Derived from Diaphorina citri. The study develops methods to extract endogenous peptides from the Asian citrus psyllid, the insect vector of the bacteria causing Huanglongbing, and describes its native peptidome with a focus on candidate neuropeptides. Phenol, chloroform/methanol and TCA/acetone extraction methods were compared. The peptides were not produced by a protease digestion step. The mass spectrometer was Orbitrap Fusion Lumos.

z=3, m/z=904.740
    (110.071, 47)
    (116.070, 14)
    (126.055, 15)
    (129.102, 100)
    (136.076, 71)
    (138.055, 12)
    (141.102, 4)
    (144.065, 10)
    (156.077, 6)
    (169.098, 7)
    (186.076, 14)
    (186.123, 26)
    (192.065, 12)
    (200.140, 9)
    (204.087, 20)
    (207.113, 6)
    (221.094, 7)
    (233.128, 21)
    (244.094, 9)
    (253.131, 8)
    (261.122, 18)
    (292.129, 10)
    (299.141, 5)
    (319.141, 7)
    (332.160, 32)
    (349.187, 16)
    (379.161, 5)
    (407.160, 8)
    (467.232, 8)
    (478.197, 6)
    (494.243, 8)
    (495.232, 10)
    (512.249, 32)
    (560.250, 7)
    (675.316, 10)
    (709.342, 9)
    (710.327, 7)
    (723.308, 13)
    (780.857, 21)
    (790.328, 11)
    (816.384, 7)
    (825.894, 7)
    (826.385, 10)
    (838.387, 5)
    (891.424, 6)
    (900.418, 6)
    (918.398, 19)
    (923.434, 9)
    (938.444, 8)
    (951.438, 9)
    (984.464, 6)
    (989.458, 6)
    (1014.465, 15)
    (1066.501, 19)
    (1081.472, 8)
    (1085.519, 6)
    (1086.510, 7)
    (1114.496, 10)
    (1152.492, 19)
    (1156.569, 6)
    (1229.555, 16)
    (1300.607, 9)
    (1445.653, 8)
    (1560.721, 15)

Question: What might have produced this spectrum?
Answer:
- YGKYYDGAYAPYAYGASKYYGSHP	0.99

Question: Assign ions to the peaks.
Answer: immonium H (110.071), y1+ (116.070), immonium Y (136.076), AP-CO internal (141.102), AP internal (169.098), GK internal (186.123), b2+ (221.094), PY-CO internal (233.128), DGA internal (244.094), y2+ (253.131), PY internal (261.122), GAY internal (292.129), b3-NH3+ (332.160), b3+ (349.187), YGAS internal (379.161), YDGA internal (407.160), b4-H2O+ (494.243), b4-NH3+ (495.232), b4+ (512.249), y5+ (560.250), b5+ (675.316), y6+ (723.308), y14++ (780.857), b6+ (790.328), y15++ (816.384), b8+ (918.398), y8+ (938.444), y10+ (1066.501), b9+ (1081.472), b10+ (1152.492), y11+ (1229.555), y12+ (1300.607), y13-H2O+ (1445.653), y14+ (1560.721)

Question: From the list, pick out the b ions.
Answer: b2, b3, b4, b5, b6, b8, b9 and b10.